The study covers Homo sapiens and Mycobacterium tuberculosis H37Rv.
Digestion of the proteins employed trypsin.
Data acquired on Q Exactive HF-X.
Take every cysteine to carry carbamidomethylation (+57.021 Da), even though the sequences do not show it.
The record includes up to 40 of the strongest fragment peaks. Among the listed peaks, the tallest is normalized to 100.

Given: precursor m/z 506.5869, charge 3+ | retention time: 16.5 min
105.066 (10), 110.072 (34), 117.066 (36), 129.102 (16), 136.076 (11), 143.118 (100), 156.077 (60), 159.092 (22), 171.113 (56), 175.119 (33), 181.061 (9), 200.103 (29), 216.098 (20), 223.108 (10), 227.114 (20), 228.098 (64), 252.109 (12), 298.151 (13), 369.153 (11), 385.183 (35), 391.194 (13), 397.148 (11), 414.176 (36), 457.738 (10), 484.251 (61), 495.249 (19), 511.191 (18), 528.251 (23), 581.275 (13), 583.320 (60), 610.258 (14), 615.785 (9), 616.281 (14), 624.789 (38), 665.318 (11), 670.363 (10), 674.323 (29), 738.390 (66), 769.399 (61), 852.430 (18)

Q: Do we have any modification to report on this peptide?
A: No modification to report.

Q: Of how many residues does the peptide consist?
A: The peptide has 14 residues.

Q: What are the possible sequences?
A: AVVSGDHNPIHTDR
ID confidence: 99%

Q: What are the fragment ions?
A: imm(H) = 110.072 | a2 = 143.118 | b2 = 171.113 | y1 = 175.119 | int HN = 252.109 | y3 = 391.194 | int SGDH = 397.148 | y8++ = 495.249 | y4 = 528.251 | y10++ = 581.275 | y11-H2O++ = 615.785 | y11-NH3++ = 616.281 | y11++ = 624.789 | y12-H2O++ = 665.318 | y12++ = 674.323 | y6 = 738.390 | y7 = 852.430

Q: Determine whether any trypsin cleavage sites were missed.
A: The peptide contains none.